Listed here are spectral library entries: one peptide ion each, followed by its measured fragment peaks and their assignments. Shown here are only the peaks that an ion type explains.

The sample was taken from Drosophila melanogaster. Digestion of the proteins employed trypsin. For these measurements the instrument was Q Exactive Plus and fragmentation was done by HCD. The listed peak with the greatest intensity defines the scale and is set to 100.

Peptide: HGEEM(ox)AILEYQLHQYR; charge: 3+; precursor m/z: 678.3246
1430.664  8 <b12>
1317.578  9 <b11>
1249.634  36 <y9>
1189.515  8 <b10>
1136.548  38 <y8>
1026.453  42 <b9>
1007.505  47 <y7>
962.457  13 <b9-CH4SO>
948.452  17 <y15²⁺>
916.447  14 <y15-CH4SO²⁺>
897.407  43 <b8>
848.395  9 <b14²⁺>
844.442  46 <y6>
833.413  9 <b8-CH4SO>
784.327  55 <b7>
720.330  16 <b7-CH4SO>
716.384  59 <y5>
672.652  18 <parent-NH3³⁺>
672.321  13 <parent-H2O³⁺>
671.246  57 <b6>
656.991  100 <parent-CH4SO³⁺>
625.320  16 <y9²⁺>
607.248  11 <b6-CH4SO>
603.300  85 <y4>
600.208  16 <b5>
568.777  9 <y8²⁺>
504.257  29 <y7²⁺>
466.241  40 <y3>
453.174  7 <b4>
449.211  14 <b8²⁺>
392.668  19 <b7²⁺>
358.695  10 <y5²⁺>
338.182  20 <y2>
336.126  11 <b6²⁺>
302.154  22 <y4²⁺>
300.608  16 <b5²⁺>
292.129  13 <internal-YQ>
243.134  17 <internal-LE>
215.139  7 <internal-LE-CO>
195.088  29 <b2>
185.128  11 <internal-AI>
175.119  26 <y1>
Match confidence: high